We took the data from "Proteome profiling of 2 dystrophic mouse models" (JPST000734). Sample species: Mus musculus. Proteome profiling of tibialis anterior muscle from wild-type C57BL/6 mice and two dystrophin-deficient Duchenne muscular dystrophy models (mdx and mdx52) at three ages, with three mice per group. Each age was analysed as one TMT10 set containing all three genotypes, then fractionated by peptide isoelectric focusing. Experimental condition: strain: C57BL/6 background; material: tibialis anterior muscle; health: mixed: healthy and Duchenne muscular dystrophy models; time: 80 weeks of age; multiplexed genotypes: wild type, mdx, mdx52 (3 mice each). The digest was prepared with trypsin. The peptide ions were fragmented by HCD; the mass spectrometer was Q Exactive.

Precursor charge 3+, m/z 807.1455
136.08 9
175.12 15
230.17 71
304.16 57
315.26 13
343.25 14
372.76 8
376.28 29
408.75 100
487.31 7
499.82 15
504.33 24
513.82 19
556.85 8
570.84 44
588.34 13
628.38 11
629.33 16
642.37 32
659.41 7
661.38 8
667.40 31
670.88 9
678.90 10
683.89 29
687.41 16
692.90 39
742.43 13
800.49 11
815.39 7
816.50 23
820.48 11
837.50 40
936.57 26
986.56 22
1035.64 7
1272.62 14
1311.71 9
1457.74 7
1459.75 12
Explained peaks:
376.28 → y1
504.33 → y2
667.40 → y3
837.50 → y5
936.57 → y6
1035.64 → y7
816.50 → b3
408.75 → b3^2
513.82 → b5^2
570.84 → b6^2
642.37 → b7^2
692.90 → b8^2
742.43 → b9^2
820.48 → b11^2
487.31 → y2-NH3
683.89 → b8-H2O^2
136.08 → imm Y
230.17 → cleaved tag
Top candidate: [+229.1629]-NK[+229.1629]DPLNE[+14.0157]TVVGLYQK[+229.1629] [probable, 90%]
Mods: a TMT 6/10/11-plex tag on the N-terminus, a TMT 6/10/11-plex tag on K2, methylation on E7 and a TMT 6/10/11-plex tag on K15
Monoisotopic mass: 2418.4091 Da
Precursor mass error: +2.3 ppm
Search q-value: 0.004
Neutral mass: 2418.415 Da